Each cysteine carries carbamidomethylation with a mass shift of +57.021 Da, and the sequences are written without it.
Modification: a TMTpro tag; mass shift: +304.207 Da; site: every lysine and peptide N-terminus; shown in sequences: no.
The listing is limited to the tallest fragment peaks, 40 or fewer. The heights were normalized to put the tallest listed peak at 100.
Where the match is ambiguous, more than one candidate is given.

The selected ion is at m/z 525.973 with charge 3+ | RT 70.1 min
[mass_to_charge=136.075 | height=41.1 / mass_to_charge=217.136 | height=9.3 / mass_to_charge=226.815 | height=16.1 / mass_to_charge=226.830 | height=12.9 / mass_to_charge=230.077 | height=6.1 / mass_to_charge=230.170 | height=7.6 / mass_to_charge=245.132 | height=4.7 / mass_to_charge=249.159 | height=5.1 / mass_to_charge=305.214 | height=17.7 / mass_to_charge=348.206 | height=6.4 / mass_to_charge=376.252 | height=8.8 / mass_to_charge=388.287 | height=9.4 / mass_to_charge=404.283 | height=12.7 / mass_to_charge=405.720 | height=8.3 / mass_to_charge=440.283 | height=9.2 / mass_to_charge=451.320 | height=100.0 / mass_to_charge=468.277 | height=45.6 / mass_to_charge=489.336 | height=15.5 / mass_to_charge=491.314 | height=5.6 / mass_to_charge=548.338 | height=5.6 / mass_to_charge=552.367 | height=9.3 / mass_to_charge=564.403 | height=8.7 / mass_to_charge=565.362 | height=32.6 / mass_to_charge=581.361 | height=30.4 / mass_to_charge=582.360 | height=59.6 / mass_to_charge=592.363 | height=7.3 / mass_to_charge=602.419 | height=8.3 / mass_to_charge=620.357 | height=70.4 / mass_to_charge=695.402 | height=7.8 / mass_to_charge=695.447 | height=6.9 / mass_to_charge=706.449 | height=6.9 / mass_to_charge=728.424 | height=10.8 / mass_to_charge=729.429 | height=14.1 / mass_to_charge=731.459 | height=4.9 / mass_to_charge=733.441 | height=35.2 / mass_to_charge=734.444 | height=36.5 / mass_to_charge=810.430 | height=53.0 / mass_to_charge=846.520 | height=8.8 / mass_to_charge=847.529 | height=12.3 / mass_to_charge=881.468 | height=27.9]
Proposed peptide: YINDALMK
Certainty: high
PTMs: only the fixed ones
Calculated monoisotopic mass: 1574.8987 Da
Intensity explained: 52%
Bonds covered: 7 of 7
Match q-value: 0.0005
Protein: PLD phosphodiesterase domain-containing protein (Bd3603, Q6MHE6)
Protein positions: 511-518
Taxon: Bdellovibrio bacteriovorus
Neutral mass: 1574.897 Da
Stretches of unproven order: none
Assignments: 136.075 imm Y, 217.136 internal LM-CO, 230.077 internal ND, 245.132 internal LM, 305.214 intact tag, 440.283 a1, 451.320 y1, 468.277 b1, 581.361 b2, 582.360 y2, 695.402 b3, 695.447 y3, 810.430 b4, 881.468 b5

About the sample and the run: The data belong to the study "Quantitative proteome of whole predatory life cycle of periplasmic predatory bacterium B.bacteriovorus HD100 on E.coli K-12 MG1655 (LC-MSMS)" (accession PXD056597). The sample under study is from Bdellovibrio bacteriovorus HD100. Sample details: strain: HD100 and K-12 MG1655; material: cell pellet; genotype: wild type; medium: Ca/HEPES buffer. Enzyme used for proteolysis: trypsin. The instrument used was Orbitrap Fusion Lumos.